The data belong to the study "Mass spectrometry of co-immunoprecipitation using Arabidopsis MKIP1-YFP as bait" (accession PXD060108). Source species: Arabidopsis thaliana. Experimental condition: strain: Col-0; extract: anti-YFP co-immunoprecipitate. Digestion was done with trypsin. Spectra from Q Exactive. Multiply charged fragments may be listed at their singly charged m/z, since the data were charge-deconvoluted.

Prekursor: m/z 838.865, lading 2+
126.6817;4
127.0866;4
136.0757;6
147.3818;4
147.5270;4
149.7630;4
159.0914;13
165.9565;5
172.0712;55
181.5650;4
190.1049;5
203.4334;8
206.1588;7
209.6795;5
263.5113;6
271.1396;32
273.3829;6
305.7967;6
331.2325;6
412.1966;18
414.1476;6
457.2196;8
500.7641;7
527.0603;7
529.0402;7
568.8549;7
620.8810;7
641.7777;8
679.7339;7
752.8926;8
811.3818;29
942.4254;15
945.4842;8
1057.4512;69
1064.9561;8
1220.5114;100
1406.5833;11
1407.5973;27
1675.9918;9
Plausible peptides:
1. GNVWYDMSYDDAIK (secure)
Modified residues: none
Theoretical neutral mass: 1675.7188 Da
Explained intensity: 62%
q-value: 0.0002
Measured neutral mass: 1675.715 Da
Peaks accounted for: Y immonium at 136.0757, W immonium at 159.0914, b2 at 172.0712, b3 at 271.1396, y3 at 331.2325, b4 at 457.2196, y7 at 811.3818, y8 at 942.4254, y9 at 1057.4512, y10 at 1220.5114, y11 at 1406.5833